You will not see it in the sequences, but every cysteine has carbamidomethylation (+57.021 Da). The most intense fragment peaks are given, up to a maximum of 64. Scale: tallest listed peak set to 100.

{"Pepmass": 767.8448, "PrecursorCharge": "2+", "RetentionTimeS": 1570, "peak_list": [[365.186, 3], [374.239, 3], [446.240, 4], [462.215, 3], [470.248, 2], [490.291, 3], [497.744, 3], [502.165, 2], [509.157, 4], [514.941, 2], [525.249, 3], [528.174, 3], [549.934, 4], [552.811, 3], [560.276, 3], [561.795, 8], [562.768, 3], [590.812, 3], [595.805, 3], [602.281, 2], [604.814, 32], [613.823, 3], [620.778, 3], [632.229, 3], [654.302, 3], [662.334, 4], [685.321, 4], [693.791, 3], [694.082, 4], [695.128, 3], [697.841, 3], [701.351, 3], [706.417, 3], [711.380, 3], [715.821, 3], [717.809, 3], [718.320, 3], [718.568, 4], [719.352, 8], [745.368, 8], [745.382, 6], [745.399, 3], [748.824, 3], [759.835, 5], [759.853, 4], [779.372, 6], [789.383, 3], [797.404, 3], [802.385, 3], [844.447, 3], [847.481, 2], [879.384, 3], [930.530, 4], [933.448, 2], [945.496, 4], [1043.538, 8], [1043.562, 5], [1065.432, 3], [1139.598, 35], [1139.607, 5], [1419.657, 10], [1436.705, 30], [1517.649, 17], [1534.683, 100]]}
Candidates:
- NNS[Phospho]PPTVGAFGHTR (fairly confident)
PTMs: phosphorylation on S3
Chemical formula: C62H96N21O23P
Theoretical neutral mass: 1533.6726 Da
Error: +1.6 ppm
Explained intensity: 45%
Bond coverage: 5 of 13
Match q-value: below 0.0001
From protein: Ankyrin repeat and LEM domain-containing protein 2 (ANKLE2, Q86XL3)
Species: Homo sapiens
Order not fixed by the main ion series: N1-S3, G8-F10, G11-R14
Peak assignments: 470.248 = y4, 561.795 = y11-NH3 2+, 604.814 = y12-H3PO4 2+, 745.368 = y7, 844.447 = y8, 945.496 = y9, 1065.432 = b10, 1139.598 = y11, 1534.683 = precursor

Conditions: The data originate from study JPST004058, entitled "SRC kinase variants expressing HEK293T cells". Biological source: Homo sapiens. The sample: strain: HEK293T; material: cell lysate; extract: TiO2 phosphopeptide enrichment; genotype: GFP only (control). Proteins were proteolysed with trypsin.